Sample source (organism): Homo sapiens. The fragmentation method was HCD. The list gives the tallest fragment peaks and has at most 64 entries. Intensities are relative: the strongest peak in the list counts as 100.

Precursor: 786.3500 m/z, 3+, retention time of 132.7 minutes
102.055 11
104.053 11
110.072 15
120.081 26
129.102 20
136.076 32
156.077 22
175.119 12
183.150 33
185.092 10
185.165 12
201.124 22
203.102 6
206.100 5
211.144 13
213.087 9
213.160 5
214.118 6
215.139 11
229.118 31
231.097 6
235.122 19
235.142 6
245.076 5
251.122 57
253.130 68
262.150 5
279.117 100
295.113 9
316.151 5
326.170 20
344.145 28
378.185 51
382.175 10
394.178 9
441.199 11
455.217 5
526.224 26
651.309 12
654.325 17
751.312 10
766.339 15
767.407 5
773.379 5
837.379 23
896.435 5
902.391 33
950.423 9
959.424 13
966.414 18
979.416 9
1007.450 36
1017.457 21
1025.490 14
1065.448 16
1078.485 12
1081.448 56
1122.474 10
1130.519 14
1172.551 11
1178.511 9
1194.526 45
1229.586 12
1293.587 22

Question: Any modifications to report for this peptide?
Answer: No, none.

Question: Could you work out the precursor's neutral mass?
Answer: First m/z − 1.00728, then × 3: 2356.028 Da.

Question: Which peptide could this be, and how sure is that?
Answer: IDDPIDEEEEFEELKGSEPH
Estimated confidence: 0.99

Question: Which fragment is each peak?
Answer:
m/z 102.055: imm E
m/z 110.072: imm H
m/z 120.081: imm F
m/z 156.077: y1
m/z 201.124: a2
m/z 229.118: b2
m/z 253.130: y2
m/z 316.151: a3
m/z 326.170: internal DPI
m/z 344.145: b3
m/z 382.175: y3
m/z 441.199: b4
m/z 455.217: internal PIDE
m/z 526.224: y5
m/z 651.309: y11++
m/z 654.325: y6
m/z 767.407: y7
m/z 896.435: y8
m/z 902.391: y15++
m/z 950.423: y16-NH3++
m/z 979.416: b17-H2O++
m/z 1007.450: y17++
m/z 1025.490: y9
m/z 1122.474: y19++
m/z 1172.551: y10

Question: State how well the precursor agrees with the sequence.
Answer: m/z calculated: 786.3483. Resulting error: +2.2 ppm.

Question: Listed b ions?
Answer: b2, b3 and b4.